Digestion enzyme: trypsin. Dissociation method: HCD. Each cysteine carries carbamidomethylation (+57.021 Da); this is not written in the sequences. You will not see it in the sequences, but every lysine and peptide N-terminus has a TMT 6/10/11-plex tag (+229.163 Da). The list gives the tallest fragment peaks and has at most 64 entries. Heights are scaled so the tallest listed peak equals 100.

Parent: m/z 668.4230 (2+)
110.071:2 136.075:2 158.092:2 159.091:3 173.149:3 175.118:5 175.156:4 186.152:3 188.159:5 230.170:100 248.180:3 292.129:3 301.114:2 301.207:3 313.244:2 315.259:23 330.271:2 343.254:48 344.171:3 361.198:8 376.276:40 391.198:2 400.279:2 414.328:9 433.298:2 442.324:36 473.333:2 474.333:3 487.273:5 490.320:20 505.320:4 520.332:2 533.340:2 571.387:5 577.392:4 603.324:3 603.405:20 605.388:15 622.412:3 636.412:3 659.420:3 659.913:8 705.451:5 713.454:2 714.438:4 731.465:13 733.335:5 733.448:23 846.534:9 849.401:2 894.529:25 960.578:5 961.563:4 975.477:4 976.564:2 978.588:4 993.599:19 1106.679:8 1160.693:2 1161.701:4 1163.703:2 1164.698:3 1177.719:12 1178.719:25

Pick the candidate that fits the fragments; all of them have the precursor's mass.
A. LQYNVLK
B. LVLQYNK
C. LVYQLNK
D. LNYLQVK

Final answer: C, LVYQLNK. Number of matched b and y ions: 4 for A, 8 for B, 12 for C and 6 for D.

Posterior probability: 99%
Peak identities: whole tag = 230.17, b1 = 343.25, y1 = 376.28, b2 = 442.32, y5 = 894.53, a1 = 315.26, b4 = 733.45, y3 = 603.41, y2 = 490.32, y6 = 993.60, b3 = 605.39, y4 = 731.47, b5 = 846.53, a2 = 414.33, precursor-NH3²⁺ = 659.91, a4 = 705.45, b6 = 960.58, y4-NH3 = 714.44, a3 = 577.39, int(YQ) = 292.13, precursor-H2O²⁺ = 659.42, int(VYQ) = 391.20, immonium Y = 136.08, y6-NH3 = 976.56, y4-H2O = 713.45